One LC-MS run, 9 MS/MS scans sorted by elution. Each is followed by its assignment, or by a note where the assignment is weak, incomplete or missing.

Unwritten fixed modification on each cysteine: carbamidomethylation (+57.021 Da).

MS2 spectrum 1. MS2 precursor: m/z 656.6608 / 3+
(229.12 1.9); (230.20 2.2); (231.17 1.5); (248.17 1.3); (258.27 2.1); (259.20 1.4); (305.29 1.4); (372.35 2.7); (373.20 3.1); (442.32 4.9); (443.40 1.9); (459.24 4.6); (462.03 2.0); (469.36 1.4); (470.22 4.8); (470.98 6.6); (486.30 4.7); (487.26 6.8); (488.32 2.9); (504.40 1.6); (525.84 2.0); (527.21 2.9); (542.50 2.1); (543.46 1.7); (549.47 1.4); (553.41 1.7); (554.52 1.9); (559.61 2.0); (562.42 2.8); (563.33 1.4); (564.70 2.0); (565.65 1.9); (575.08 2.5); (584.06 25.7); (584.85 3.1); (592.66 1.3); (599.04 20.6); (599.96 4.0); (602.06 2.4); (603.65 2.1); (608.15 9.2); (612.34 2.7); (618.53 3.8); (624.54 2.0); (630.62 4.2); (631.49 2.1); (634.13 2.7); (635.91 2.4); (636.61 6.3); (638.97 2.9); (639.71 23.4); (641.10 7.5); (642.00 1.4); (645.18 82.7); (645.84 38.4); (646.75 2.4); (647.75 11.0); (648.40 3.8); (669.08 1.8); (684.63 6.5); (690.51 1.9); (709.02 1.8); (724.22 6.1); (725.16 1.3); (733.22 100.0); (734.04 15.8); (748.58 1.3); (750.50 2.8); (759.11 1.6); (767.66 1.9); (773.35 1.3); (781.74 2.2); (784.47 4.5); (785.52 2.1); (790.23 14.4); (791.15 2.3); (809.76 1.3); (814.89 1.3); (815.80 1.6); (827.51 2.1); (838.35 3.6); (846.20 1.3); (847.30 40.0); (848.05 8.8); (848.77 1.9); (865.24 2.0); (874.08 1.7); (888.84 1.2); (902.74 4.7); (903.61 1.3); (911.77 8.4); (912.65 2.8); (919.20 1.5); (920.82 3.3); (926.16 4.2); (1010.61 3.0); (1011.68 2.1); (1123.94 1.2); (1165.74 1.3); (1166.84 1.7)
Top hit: QFNNPSNPEIHRQTTGK
Conf.: high, 99%
Alternative assignments: n/a
Mods: none
Species: Bacillus subtilis
Termini: one end was not made by the enzyme
Order not fixed by the main ion series: Q1-F2, P5-N7, P8-E9, R12-K17
What each peak is: {"y13^2": 733.22, "y15^2": 847.30, "y10^2": 584.06, "b11^2": 639.71, "y14^2": 790.23, "b16^3 or y16-H2O^3": 608.15, "b16^2 or y16-H2O^2": 911.77, "b4-NH3": 487.26, "y8^2": 470.98, "b4-H2O": 486.30, "b3-NH3": 373.20, "b4-NH3+i": 488.32, "y7": 827.51}

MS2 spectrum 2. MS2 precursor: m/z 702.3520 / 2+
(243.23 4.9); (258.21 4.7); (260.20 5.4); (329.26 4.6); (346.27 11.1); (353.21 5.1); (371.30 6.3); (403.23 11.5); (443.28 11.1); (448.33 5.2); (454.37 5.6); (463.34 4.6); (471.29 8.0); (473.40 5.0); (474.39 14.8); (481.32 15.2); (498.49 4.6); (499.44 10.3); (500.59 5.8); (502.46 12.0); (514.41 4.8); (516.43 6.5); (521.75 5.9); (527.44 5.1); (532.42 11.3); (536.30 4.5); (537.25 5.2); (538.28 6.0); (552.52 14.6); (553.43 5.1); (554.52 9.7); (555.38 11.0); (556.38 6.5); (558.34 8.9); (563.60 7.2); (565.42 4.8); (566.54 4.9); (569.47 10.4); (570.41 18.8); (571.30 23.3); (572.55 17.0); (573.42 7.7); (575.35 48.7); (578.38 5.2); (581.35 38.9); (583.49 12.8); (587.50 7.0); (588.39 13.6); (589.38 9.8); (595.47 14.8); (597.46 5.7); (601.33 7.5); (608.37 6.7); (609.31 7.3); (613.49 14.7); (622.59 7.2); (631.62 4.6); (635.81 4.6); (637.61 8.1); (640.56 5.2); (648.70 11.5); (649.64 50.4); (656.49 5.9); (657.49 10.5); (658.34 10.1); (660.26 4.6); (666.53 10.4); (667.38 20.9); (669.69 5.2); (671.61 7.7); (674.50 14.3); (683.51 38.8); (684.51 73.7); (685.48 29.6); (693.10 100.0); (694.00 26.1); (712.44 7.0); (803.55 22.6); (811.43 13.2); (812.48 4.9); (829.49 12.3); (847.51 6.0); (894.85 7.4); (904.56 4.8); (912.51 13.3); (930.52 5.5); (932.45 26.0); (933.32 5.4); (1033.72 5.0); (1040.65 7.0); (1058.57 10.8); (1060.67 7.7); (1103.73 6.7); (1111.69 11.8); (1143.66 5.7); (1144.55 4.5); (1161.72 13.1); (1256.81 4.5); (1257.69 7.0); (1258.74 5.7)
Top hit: EITQEEVTQAQK
Conf.: high, 99%
Alternative assignments: n/a
Mods: none
Species: Bacillus subtilis
Termini: one end was not made by the enzyme
Order not fixed by the main ion series: E1-I2, A10-K12
What each peak is: {"p-H2O^2": 693.10, "y5": 575.35, "y10^2": 581.35, "y8": 932.45, "y7": 803.55, "y10-H2O^2": 572.55, "y4": 474.39, "y6": 674.50, "b8-H2O": 912.51, "b7-H2O": 811.43, "y10": 1161.72, "b5-H2O": 583.49, "b7": 829.49, "b10-H2O": 1111.69, "y3": 346.27, "b9": 1058.57, "y6-NH3": 657.49, "y5-NH3": 558.34, "y9": 1060.67, "b5": 601.33, "b9-H2O": 1040.65, "b6-H2O": 712.44, "y6-H2O": 656.49, "y10-H2O": 1143.66, "b4-H2O": 454.37, "b8": 930.52, "y8+i": 933.32, "b2": 243.23, "y2-NH3": 258.21, "y11-H2O": 1256.81}

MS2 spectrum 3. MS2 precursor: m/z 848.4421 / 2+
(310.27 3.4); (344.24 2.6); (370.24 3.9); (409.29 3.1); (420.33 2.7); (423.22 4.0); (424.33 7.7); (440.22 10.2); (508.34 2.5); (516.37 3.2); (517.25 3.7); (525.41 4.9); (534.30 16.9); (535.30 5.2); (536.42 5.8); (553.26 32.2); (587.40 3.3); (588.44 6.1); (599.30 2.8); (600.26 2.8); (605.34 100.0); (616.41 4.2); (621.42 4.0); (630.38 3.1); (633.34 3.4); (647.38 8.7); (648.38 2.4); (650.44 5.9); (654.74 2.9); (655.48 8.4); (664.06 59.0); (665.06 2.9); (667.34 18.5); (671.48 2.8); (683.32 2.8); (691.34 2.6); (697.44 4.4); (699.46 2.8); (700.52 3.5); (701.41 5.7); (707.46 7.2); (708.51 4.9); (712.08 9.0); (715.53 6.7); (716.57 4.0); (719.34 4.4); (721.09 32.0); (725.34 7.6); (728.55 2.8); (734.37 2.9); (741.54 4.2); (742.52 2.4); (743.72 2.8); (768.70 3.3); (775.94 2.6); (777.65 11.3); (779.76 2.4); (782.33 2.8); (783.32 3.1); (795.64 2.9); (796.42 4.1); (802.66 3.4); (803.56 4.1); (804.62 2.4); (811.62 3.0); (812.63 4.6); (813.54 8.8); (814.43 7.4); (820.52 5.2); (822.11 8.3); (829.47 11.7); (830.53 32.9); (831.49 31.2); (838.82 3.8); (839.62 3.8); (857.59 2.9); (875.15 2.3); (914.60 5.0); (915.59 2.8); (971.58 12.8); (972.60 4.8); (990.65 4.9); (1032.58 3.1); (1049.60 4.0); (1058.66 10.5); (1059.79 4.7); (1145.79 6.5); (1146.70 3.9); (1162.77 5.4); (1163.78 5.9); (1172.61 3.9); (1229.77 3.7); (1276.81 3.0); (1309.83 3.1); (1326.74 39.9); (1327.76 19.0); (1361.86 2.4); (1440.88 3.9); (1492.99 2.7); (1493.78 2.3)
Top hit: AAINPGNSGGPLLNTDGK
Conf.: fairly high, 90%
Alternative assignments: n/a
Mods: none
Species: Bacillus subtilis
Termini: one end was not made by the enzyme
Order not fixed by the main ion series: P5-G6, P11-L12, T15-K18
What each peak is: {"y14^2": 664.06, "y14": 1326.74, "y15^2": 721.09, "y14+i": 1327.76, "y5": 534.30, "y10": 971.58, "y16^2": 777.65, "y11": 1058.66, "y15-H2O^2": 712.08, "y6": 647.38, "b8": 725.34, "b8-H2O": 707.46, "b13": 1162.77, "y5+i": 535.30, "y9": 914.60, "y10+i": 972.60, "y11+i": 1059.79, "a8": 697.44, "b7-NH3": 621.42, "b12": 1049.60, "y12": 1172.61, "b4": 370.24, "y5-NH3": 517.25, "y5-H2O": 516.37, "y6-NH3": 630.38, "b12-NH3": 1032.58, "b14": 1276.81, "y8": 857.59, "y9+i": 915.59, "b9": 782.33, "y4": 420.33, "y6+i": 648.38}

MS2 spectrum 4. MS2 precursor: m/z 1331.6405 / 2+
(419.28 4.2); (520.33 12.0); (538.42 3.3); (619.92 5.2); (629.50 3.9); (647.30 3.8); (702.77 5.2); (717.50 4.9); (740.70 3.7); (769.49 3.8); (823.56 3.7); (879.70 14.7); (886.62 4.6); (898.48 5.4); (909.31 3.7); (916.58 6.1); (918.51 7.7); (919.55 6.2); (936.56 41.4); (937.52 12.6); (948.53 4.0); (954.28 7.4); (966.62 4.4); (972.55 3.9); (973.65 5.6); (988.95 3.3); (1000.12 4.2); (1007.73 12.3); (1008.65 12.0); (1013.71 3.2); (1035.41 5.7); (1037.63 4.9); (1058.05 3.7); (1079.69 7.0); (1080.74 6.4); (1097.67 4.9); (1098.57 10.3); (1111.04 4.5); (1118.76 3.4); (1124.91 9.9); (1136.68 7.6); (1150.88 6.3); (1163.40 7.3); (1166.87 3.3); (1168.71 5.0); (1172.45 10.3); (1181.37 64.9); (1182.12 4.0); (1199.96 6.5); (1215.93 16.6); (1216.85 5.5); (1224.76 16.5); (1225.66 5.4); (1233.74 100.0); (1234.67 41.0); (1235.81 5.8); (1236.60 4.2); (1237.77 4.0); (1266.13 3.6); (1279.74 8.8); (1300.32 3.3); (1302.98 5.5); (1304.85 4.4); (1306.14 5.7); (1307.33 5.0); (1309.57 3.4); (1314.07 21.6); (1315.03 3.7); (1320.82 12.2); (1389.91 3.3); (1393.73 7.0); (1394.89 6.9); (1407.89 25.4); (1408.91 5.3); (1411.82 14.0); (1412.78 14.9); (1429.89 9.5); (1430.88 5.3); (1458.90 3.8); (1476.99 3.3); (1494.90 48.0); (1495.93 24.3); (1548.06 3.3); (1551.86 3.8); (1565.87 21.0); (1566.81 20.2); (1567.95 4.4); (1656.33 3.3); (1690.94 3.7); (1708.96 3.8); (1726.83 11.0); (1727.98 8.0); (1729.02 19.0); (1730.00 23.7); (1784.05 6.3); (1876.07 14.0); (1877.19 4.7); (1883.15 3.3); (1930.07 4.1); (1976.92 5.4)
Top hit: unassigned

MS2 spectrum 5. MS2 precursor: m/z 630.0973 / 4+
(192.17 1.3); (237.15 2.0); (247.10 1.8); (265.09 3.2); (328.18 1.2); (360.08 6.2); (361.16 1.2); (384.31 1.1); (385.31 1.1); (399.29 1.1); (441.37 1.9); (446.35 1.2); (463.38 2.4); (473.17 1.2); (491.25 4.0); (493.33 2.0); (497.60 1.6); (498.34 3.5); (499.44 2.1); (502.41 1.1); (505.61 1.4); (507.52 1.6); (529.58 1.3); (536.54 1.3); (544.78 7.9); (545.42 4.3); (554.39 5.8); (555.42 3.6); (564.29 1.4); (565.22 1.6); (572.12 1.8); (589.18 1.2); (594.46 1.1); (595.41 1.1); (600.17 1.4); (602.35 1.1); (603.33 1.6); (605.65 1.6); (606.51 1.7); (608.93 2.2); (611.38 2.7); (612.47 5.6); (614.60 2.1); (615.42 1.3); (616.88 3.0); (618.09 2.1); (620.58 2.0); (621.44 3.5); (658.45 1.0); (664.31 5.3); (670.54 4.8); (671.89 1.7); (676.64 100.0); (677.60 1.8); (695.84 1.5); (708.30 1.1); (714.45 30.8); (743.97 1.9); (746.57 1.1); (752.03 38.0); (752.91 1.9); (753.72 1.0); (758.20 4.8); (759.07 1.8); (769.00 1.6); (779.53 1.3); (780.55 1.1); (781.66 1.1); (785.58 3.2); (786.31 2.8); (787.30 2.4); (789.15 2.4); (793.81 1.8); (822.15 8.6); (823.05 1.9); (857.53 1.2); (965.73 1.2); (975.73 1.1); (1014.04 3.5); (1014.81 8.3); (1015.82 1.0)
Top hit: YTLLPN(deam)TAGASTAEEAVRIARLAK
Conf.: low, 60%
Alternative assignments: YTLLPNTAGASTAEEAVRIAR(cit)LAK - very low, 10%; YTLLPNTAGASTAEEAVR(cit)IARLAK - very low, 10%
What each peak is for the first candidate: {"y20^3": 676.64, "y22^3 or b15-H2O^2": 752.03, "y13^2": 714.45, "y16^2": 822.15, "y14^2": 758.20, "b4": 491.25, "y20^2": 1014.04, "b2": 265.09, "b7-H2O": 786.31}

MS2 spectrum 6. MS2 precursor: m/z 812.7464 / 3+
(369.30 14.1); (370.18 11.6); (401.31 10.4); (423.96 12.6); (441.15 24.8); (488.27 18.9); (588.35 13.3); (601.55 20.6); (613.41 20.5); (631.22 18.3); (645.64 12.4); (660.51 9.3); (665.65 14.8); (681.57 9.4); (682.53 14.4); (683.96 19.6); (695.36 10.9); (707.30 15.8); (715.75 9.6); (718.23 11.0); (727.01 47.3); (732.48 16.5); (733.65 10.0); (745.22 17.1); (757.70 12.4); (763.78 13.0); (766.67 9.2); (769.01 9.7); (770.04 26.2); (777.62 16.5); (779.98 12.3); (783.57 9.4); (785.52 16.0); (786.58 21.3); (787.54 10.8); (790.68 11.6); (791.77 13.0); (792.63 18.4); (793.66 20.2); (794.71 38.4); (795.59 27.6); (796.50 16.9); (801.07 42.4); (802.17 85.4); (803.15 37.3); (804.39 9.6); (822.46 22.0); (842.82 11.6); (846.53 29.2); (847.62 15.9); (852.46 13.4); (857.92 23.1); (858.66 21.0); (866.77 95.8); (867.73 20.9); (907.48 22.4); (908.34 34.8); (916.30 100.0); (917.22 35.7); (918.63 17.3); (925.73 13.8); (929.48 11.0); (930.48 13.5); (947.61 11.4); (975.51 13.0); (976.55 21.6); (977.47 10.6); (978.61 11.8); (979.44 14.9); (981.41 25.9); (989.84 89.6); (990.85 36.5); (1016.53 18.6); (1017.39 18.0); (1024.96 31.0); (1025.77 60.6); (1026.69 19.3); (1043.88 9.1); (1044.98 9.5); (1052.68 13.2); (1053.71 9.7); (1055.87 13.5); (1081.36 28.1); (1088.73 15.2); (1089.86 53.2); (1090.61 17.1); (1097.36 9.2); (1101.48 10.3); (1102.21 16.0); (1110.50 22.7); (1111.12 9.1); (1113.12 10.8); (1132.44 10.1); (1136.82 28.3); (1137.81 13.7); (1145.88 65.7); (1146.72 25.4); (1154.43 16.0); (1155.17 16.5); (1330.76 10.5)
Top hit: EEQ(deam)AFVEGRVTTLENMIRNAK
Conf.: medium, 70%
Alternative assignments: EEQAFVEGR(cit)VTTLENMIRNAK - very low, 5%
What each peak is for the first candidate: {"y16^2": 916.30, "y15^2": 866.77, "y17^2": 989.84, "y14^2": 802.17, "b20^2": 1145.88, "y19^2": 1089.86, "y19^3": 727.01, "y18^2": 1024.96, "y7": 846.53, "b4-H2O": 441.15, "y5": 601.55, "y4": 488.27, "b16^2": 918.63, "y6": 732.48, "y20^2": 1154.43, "y7+i": 847.62, "y9": 1088.73, "y8": 975.51, "y12^2": 695.36, "y6+i": 733.65}

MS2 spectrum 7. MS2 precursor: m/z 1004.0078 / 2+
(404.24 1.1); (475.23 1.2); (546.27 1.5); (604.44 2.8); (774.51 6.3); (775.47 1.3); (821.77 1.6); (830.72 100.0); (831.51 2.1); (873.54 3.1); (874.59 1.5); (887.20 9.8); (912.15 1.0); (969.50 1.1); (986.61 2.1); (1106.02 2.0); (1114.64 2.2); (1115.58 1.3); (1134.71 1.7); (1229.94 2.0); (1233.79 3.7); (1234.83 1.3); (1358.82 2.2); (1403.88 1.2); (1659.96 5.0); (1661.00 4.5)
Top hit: SFIPGFEDQLVGLEAGAEK
Conf.: high, 99%
Alternative assignments: n/a
Mods: none
Species: Bacillus subtilis
Termini: one end was not made by the enzyme
Order not fixed by the main ion series: S1-F2, P4-F6, E7-D8, G12-L13, E14-A15, A17-K19
What each peak is: {"y16^2": 830.72, "y17^2": 887.20, "y8": 774.51, "y16": 1659.96, "b16": 1661.00, "b11": 1233.79, "y9": 873.54, "y6": 604.44, "y11": 1114.64, "y13": 1358.82, "y10": 986.61, "b10": 1134.71, "y9+i": 874.59, "y11+i": 1115.58, "y8+i": 775.47, "b11+i": 1234.83, "b13": 1403.88, "y4": 404.24}

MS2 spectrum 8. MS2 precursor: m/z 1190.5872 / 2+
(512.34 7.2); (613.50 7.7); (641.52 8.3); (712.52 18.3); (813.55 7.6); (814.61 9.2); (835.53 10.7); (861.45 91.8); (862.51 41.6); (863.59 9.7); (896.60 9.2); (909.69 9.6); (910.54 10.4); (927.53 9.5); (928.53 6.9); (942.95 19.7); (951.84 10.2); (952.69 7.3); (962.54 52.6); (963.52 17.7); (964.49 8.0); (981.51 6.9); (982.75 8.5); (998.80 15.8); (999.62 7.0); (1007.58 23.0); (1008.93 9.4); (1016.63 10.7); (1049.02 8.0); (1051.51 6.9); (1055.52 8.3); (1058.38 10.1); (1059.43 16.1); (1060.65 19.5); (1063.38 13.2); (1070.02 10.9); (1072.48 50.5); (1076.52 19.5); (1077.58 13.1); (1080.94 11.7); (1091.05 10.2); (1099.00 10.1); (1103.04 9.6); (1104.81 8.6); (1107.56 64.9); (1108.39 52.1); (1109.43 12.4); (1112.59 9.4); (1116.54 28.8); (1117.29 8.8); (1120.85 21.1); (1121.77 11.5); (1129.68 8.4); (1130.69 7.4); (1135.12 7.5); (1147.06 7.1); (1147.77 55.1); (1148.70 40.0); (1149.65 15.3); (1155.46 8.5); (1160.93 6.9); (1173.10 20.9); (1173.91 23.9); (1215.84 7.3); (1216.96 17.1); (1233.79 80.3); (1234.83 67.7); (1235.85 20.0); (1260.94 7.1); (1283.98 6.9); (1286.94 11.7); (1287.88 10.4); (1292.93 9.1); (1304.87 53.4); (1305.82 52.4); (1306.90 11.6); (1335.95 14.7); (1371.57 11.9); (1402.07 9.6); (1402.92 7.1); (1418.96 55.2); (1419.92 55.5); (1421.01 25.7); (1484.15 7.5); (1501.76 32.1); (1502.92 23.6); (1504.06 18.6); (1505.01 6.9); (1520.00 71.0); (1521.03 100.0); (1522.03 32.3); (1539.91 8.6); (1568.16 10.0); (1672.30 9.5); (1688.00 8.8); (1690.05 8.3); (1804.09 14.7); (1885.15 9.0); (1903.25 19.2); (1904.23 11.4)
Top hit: ELLNTLADHLLANTPADVEEAM
Conf.: high, 99%
Alternative assignments: n/a
Mods: none
Species: Bacillus subtilis
Termini: one end was not made by the enzyme
Order not fixed by the main ion series: E1-A7, D8-H9, P15-A16, D17-V18, E19-M22
What each peak is: {"y8": 861.45, "b11": 1233.79, "b14": 1520.00, "b11+i": 1234.83, "b13+i": 1419.92, "b13": 1418.96, "y11": 1147.77, "b12": 1304.87, "y9": 962.54, "b12+i": 1305.82, "y8+i": 862.51, "y11+i": 1148.70, "b9": 1007.58, "b10": 1120.85, "y10": 1076.52, "y9+i": 963.52, "y10+i": 1077.58, "b12-H2O": 1286.94, "b10+i": 1121.77, "b12-H2O+i": 1287.88, "b18^2": 951.84, "b18-NH3": 1885.15, "b16": 1688.00, "y11-H2O": 1129.68, "y15^2": 813.55, "b11-H2O": 1215.84, "y12": 1260.94}

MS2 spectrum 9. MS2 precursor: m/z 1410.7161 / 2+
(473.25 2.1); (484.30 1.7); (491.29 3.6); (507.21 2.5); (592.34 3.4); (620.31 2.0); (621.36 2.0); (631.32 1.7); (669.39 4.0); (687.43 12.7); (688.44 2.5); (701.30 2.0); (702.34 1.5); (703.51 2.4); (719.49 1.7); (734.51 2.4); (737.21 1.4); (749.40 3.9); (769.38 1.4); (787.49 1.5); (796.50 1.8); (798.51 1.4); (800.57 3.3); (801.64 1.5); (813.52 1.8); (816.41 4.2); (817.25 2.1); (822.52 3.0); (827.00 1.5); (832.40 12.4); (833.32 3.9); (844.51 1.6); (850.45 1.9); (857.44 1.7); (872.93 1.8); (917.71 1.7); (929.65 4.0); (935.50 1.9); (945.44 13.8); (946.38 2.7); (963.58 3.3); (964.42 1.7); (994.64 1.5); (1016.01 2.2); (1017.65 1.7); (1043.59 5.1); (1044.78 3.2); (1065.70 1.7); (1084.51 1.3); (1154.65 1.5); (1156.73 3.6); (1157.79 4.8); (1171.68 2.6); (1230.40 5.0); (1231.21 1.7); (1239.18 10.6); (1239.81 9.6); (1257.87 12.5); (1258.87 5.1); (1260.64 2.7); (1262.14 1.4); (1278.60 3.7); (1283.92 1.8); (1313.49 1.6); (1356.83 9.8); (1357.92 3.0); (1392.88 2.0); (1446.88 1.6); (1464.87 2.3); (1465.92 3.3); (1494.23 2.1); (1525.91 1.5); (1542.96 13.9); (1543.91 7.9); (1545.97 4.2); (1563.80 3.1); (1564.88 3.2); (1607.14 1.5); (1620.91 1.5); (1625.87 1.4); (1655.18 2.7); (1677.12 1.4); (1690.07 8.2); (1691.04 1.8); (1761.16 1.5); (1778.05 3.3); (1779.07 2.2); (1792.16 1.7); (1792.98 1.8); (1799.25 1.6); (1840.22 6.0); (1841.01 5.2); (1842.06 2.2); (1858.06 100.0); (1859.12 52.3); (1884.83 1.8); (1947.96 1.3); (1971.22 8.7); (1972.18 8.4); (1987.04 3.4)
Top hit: ETLPDYMIPAFWVTLNELPVTAN(deam)GK
Conf.: fairly high, 90%
Alternative assignments: n/a
Mods: deamidation on N23
Order not fixed by the main ion series: E1-L3, P4-M7, P9-A10, P19-V20, T21-K25
What each peak is: {"y17": 1858.06, "y17+i": 1859.12, "y14": 1542.96, "b8-H2O": 945.44, "y7": 687.43, "y12": 1257.87, "b7-H2O": 832.40, "y22^2": 1239.18, "y13": 1356.83, "y12-H2O": 1239.81, "y18": 1971.22, "y18+i": 1972.18, "y15": 1690.07, "y14+i": 1543.91, "y17-H2O": 1840.22, "y12+i": 1258.87, "b13-H2O": 1545.97, "y9": 929.65, "y7-H2O": 669.39, "b7-H2O+i": 833.32, "b11": 1278.60, "y11": 1156.73, "y5": 491.29, "b8": 963.58, "b15": 1778.05, "y8": 800.57, "b13+i": 1564.88, "b13": 1563.80, "a7": 822.52, "y13+i": 1357.92, "b8-H2O+i": 946.38, "b11-H2O": 1260.64, "y7+i": 688.44, "b12": 1464.87, "b15+i": 1779.07, "y15+i": 1691.04, "b8+i": 964.42, "y8+i": 801.64}

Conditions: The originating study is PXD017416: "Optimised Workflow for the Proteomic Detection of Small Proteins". Source organism: Bacillus subtilis subsp. subtilis str. 168. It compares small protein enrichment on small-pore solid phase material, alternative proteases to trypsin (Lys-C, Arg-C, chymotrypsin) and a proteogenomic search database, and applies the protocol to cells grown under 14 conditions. The sample was digested using trypsin. Spectra were acquired by CID fragmentation. The fragment scans are low resolution (about ±0.5 m/z).